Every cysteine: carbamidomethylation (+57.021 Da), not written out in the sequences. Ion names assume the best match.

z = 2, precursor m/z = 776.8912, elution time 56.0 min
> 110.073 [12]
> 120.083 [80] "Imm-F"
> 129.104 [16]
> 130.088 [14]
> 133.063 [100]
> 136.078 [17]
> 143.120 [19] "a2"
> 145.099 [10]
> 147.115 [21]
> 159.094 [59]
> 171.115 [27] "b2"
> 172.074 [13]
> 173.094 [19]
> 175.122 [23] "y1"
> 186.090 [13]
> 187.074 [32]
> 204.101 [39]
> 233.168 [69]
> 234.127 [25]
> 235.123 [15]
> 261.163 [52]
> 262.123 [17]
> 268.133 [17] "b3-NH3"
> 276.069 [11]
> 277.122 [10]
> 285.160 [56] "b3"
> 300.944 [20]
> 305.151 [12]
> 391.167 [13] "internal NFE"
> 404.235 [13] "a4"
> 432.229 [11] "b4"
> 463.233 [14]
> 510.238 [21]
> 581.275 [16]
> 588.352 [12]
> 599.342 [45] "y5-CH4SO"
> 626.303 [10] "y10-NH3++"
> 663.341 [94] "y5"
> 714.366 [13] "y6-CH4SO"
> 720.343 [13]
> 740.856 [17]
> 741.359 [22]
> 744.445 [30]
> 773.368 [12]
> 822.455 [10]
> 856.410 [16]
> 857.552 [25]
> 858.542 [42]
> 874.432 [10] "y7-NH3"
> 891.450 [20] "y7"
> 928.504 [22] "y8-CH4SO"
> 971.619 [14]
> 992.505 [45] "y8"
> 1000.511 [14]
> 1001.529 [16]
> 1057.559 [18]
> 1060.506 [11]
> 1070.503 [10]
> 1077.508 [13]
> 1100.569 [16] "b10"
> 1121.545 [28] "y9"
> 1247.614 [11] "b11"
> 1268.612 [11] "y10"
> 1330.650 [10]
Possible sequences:
#1 VANFETLDPLM(+15.99)MR (65%)
#2 VANFETLDPLMM(+15.99)R (35%)
The doubt is over which residue is modified.
Observed mass: 1551.768 Da

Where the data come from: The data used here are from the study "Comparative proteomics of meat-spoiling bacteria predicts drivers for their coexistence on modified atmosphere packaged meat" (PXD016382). Conditions of this sample: material: bacterial cells; medium: meat simulation medium; time: exponential growth phase. The proteins had been digested by trypsin. These are HCD spectra acquired on Q Exactive HF-X.